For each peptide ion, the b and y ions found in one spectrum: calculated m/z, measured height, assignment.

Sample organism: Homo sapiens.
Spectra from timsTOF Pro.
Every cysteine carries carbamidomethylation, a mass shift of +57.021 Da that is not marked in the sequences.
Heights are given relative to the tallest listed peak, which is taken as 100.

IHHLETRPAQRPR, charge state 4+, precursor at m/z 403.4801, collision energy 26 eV
362.714 ... 100 y6^2+, 251.150 ... 78 b2, 612.352 ... 73 y10^2+, 491.289 ... 58 y8^2+
724.421 ... 39 y6, 555.810 ... 37 y9^2+, 428.273 ... 35 y3, 440.765 ... 29 y7^2+
314.188 ... 26 y5^2+, 278.669 ... 24 y4^2+, 627.369 ... 21 y5, 556.331 ... 20 y4
680.881 ... 19 y11^2+, 501.293 ... 18 b4, 272.172 ... 17 y2, 388.209 ... 17 b3
592.320 ... 15 b10^2+, 887.485 ... 12 b7, 528.291 ... 10 b9^2+, 630.336 ... 8 b5

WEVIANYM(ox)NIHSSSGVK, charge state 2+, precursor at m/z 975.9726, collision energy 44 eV
415.198 ... 100 b3, 814.442 ... 59 y8, 564.299 ... 52 y6, 303.203 ... 50 y3
528.282 ... 48 b4, 701.358 ... 46 y7, 316.129 ... 42 b2, 876.425 ... 33 b7
1075.520 ... 33 y10, 713.362 ... 31 b6, 1387.646 ... 30 b11, 599.319 ... 22 b5
1423.663 ... 20 y13, 1238.583 ... 10 y11

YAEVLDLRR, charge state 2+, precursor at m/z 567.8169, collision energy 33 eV
364.150 ... 100 b3, 559.331 ... 70 y4, 235.108 ... 64 b2, 691.330 ... 63 b6
444.304 ... 51 y3, 672.415 ... 51 y5, 463.219 ... 11 b4, 771.484 ... 10 y6

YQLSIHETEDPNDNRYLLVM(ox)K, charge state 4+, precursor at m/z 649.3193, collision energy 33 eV
811.896 ... 100 y13^2+, 689.861 ... 92 y11^2+, 294.148 ... 79 y2, 584.313 ... 79 y9^2+
1378.715 ... 74 y11, 862.420 ... 69 y14^2+, 526.800 ... 64 y8^2+, 641.335 ... 62 y10^2+
926.941 ... 60 y15^2+, 747.375 ... 59 y12^2+, 1101.521 ... 57 b9, 619.385 ... 55 y5
1151.061 ... 54 b19^2+, 995.470 ... 51 y16^2+, 551.264 ... 49 b9^2+, 292.129 ... 47 b2
393.217 ... 40 y3, 405.213 ... 39 b3, 1101.527 ... 39 b18^2+, 492.245 ... 37 b4
938.549 ... 36 y7, 657.304 ... 25 b11^2+, 871.431 ... 25 b7, 972.479 ... 24 b8
506.301 ... 23 y4, 1216.548 ... 9 b10

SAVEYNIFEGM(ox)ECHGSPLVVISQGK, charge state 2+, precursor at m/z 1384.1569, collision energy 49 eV
924.446 ... 100 b8, 532.309 ... 91 y5, 1084.636 ... 75 y11, 419.225 ... 52 y4
1027.615 ... 48 y10, 730.446 ... 42 y7, 777.378 ... 39 b7